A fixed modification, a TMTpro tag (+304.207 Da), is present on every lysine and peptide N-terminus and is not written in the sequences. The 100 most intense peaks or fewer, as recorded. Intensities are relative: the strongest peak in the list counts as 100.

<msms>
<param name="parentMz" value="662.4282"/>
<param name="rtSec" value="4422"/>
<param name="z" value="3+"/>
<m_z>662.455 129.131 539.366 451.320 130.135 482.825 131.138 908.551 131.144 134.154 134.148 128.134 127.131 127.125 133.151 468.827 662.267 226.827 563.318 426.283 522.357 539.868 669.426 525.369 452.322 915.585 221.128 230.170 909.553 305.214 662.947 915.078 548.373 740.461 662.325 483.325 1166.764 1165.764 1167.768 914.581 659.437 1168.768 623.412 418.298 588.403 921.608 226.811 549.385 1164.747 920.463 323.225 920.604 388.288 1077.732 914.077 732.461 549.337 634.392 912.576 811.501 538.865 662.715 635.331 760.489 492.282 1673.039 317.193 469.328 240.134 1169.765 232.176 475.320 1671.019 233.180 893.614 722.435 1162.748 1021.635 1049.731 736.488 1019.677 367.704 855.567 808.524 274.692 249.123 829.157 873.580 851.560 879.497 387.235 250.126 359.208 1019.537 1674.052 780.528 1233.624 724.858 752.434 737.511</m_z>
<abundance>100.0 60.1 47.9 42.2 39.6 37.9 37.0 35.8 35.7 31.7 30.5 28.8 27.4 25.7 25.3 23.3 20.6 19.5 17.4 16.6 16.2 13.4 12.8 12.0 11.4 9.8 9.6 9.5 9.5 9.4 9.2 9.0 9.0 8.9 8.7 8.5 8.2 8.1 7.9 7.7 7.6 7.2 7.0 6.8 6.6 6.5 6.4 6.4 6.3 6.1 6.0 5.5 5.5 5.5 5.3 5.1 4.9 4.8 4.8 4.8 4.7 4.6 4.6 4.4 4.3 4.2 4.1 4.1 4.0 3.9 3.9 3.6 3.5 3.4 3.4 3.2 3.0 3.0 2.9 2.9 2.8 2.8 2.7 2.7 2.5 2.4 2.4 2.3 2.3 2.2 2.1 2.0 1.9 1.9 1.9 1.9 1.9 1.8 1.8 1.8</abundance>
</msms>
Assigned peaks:
m/z 451.320: y1
m/z 522.357: y2
m/z 669.426: y3
m/z 740.461: y4
m/z 811.501: y5
m/z 908.551: y6
m/z 1021.635: y7
m/z 737.511: b1
m/z 851.560: b2
m/z 426.283: b2 2+
m/z 482.825: b3 2+
m/z 1077.732: b4
m/z 539.366: b4 2+
m/z 623.412: b6 2+
m/z 732.461: b8 2+
m/z 1049.731: a4
m/z 240.134: int(PAA)
m/z 305.214: whole tag
m/z 127.125: reporter ion
m/z 127.131: reporter ion
m/z 128.134: reporter ion
m/z 129.131: reporter ion
m/z 130.135: reporter ion
m/z 131.138: reporter ion
m/z 131.144: reporter ion
m/z 133.151: reporter ion
m/z 134.148: reporter ion
m/z 134.154: reporter ion
m/z 452.322: y1 isotope
m/z 483.325: b3 2+ isotope
m/z 539.868: b4 2+ isotope
m/z 909.553: y6 isotope
Top candidate: KNLLPAAFAK
Confidence: high
Modified residues: only the fixed ones | Chemical formula: C75[13C]21H160N16[15N]6O21 | Calculated monoisotopic mass: 1984.2655 Da | Error: -1.4 ppm | Neutral mass: 1984.263 Da | Cleavage: one end was not made by the enzyme | Order not fixed by the main ion series: none

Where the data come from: Digest: trypsin. What were the spectra measured on? Orbitrap Fusion Lumos.